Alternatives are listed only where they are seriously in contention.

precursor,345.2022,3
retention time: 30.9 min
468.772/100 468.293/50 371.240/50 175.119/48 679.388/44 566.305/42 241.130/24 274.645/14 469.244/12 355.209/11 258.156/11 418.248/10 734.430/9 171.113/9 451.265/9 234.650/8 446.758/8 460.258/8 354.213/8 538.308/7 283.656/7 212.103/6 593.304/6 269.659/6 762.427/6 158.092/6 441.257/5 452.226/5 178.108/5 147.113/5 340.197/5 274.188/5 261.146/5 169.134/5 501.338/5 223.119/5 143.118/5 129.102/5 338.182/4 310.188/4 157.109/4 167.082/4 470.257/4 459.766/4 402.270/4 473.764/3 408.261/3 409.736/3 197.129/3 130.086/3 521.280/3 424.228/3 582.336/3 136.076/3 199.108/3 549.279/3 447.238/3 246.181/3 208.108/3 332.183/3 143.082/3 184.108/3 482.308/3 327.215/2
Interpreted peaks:
175.119,y(1) +R
274.188,y(2) +V
371.240,y(3) +P
468.293,y(4) +P
234.650,y(4)++
582.336,y(5) +N
679.388,y(6) +P
340.197,y(6)++
418.248,y(7)++ +R
468.772,y(8)++ +T
199.108,b(2) +PT
355.209,b(3) +R
178.108,b(3)++
566.305,b(5) +PN
283.656,b(5)++
332.183,b(6)++ +P
157.109,y(1)-H2O
158.092,y(1)-NH3
354.213,y(3)-NH3
451.265,y(4)-NH3
409.736,y(7)-NH3++
459.766,y(8)-H2O++
460.258,y(8)-NH3++
338.182,b(3)-NH3
549.279,b(5)-NH3
171.113,a(2)
327.215,a(3)
538.308,a(5)
169.134,int. PV-CO
184.108,int. PN-CO
197.129,int. PV
212.103,int. PN
258.156,int. TR
Proposed peptide: PTRPNPPVR
Chance of being right: 0.99
Chemical formula: C45H76N16O12 | Protein: Dihydropyrimidinase-related protein 3 (DPYSL3, Q14195) | Stretches of unproven order: none

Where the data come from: Sample organism: Homo sapiens. Sample details: clinical group: histologically normal; time: fetal; material: brain; extract: basic reversed-phase peptide fractionation; method: basic reversed-phase fractionation, LTQ Orbitrap Elite; fraction: 10. Fragmentation used: HCD.